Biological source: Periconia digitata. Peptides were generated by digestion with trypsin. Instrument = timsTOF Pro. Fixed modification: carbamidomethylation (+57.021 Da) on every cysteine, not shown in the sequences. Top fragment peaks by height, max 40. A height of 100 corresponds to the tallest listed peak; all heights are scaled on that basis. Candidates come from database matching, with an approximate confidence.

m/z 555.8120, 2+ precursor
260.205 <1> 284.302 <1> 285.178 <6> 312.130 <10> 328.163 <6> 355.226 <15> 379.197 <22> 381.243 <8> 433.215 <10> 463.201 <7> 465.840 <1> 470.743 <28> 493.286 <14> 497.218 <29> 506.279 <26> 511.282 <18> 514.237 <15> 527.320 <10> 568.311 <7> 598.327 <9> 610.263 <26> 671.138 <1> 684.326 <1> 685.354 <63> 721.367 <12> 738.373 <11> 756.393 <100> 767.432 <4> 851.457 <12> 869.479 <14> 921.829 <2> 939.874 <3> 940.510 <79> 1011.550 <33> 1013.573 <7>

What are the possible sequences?
VAALASSHNLK
Confidence: secure

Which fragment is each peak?
312.130 is internal SSH; 355.226 is b4; 493.286 is y4-H2O; 506.279 is y10 2+; 598.327 is y5; 685.354 is y6; 756.393 is y7; 851.457 is y8-H2O; 869.479 is y8; 940.510 is y9; 1011.550 is y10

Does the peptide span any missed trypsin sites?
There are none.